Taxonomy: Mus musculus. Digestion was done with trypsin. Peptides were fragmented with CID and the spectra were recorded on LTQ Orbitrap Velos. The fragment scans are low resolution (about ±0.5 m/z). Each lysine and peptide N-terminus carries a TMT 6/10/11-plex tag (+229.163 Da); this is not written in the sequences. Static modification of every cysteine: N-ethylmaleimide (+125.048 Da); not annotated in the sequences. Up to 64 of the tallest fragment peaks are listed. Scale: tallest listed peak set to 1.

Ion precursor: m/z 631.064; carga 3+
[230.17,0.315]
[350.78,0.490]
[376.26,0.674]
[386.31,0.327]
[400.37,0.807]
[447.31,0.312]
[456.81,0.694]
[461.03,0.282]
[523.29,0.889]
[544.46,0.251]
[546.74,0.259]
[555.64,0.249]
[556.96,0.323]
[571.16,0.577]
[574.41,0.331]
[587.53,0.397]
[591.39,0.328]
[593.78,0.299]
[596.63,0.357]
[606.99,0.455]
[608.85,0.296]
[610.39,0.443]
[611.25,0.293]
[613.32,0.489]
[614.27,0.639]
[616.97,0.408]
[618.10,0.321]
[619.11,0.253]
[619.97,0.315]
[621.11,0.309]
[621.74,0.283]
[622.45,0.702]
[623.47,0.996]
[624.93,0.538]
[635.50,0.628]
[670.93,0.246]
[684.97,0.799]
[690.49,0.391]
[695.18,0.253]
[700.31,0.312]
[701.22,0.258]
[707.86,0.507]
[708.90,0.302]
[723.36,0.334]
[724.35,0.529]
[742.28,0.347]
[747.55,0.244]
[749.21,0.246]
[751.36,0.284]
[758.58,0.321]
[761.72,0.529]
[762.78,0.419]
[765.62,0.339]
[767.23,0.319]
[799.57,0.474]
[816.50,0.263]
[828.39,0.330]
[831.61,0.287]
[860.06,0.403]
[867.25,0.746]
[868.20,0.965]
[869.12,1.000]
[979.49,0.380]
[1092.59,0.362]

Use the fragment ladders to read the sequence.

The precursor at m/z 631.064, charge 3+, has a neutral mass of 1890.170 Da.

Stepping through the y ions from the C-terminus, beginning from water plus a proton (19.018):
y1 376.26: +357.24 = K(+229.16)
y2 523.29: +147.03 = F
y3 622.45: +99.16 = V
y4 751.36: +128.91 = E
y5 979.49: +228.13 = C(+125.05)
y6 1092.59: +113.10 = L/I
MH+ - last y ion: 798.59 = an unresolved gap

The b-ion series, read from the N-terminus, with a start of 1.007 (one proton):
b1 587.53: +586.52 = K(+229.16) with the terminal +229.16
b3 799.57: +212.04 = a gap that could be D + P, or L/I + V

That gives K{212.04}LCEVFK; these steps do not settle the rest. L is written for L/I.

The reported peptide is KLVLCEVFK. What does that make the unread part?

- LV: calculated 212.152, observed 212.04
Total: 1890.162 Da calculated, 1890.170 Da from the precursor.

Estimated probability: 99%
Identified fragments: 350.78 = b2^2, 376.26 = y1, 400.37 = b3^2, 456.81 = b4^2, 523.29 = y2, 546.74 = y6^2, 571.16 = b5^2, 587.53 = b1, 596.63 = y7^2, 622.45 = y3, 635.50 = b6^2, 684.97 = b7^2, 751.36 = y4, 758.58 = b8^2, 799.57 = b3, 979.49 = y5, 1092.59 = y6